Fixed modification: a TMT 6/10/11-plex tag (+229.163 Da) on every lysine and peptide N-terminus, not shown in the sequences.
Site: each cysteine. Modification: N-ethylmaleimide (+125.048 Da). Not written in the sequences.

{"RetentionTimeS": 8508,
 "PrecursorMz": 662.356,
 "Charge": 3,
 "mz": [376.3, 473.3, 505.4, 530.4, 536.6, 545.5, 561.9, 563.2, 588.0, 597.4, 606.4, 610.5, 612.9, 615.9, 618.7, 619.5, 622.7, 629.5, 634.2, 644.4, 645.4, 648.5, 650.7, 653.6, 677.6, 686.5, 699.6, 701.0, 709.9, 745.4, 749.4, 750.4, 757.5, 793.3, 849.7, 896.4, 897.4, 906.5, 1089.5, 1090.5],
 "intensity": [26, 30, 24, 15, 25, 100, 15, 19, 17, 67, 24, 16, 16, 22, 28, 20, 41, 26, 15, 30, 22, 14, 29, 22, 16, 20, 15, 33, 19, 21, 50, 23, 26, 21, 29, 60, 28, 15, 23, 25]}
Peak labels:
y5+ 677.6
y8+ 1089.5
y8++ 545.5
y9++ 618.7
b4+ 634.2
b5+ 749.4
b6+ 896.4
b11++ 793.3
b12++ 849.7
a3+ 505.4
b5+ isotope 750.4
b6+ isotope 897.4
Proposed peptide: FGVTDFPSCYLLLR, probability 90%
PTMs: only the fixed ones
Chemical formula: C91[13C]4H142N19[15N]O24S
Bond coverage: 6 of 13
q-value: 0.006
Protein match: Sulfhydryl oxidase 1 (Qsox1, Q8BND5)
Organism: Mus musculus

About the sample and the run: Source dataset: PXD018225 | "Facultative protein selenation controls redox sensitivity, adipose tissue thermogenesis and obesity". In terms of species, the sample is from Mus musculus. Digestion enzyme: trypsin. Measured on LTQ Orbitrap Velos (CID). Fragments were measured at unit resolution, so match them within 0.5 m/z.